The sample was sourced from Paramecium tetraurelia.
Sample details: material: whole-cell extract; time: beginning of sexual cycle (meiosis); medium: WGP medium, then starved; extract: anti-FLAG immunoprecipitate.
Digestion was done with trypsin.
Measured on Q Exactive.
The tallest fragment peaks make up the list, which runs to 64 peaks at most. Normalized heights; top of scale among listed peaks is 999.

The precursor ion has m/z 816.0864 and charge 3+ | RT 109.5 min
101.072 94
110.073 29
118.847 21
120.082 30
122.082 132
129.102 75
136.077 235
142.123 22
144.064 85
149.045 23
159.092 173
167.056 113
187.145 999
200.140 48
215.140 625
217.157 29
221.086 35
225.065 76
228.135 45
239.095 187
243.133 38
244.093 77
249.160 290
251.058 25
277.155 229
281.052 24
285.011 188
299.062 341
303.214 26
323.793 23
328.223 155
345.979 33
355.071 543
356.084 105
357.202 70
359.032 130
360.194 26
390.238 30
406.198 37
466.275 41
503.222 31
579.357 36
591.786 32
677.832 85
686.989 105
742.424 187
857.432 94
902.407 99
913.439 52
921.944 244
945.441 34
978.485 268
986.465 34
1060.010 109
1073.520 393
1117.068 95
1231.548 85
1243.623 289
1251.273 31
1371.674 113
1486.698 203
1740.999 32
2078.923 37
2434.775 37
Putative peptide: TIIYIENLDQGISEDYLYRK
Confidence: 0.99
Also possible: none
Elemental formula: C111H172N26O36
Monoisotopic mass: 2445.2428 Da
Intensity explained: 61%
Bond coverage: 13 of 19
Measured neutral mass: 2445.237 Da
Residues the ladder does not order: T1-I2, N7-L8, G11-I12, S13-D15, R19-K20
Fragment annotation: y1-H2O+ 129.10, immonium Y 136.08, a2+ 187.15, internal-NL-CO 200.14, b2+ 215.14, internal-NL 228.14, internal-IE 243.13, internal-EN 244.09, internal-IY-CO 249.16, internal-IY 277.16, y2+ 303.21, b3+ 328.22, internal-IIY 390.24, internal-YIE 406.20, y3+ 466.28, y4+ 579.36, y11-NH3++ 677.83, y5+ 742.42, y14++ 857.43, y15-NH3++ 913.44, y15++ 921.94, y16++ 978.49, y17++ 1060.01, y8+ 1073.52, y10+ 1243.62, y11+ 1371.67, y12+ 1486.70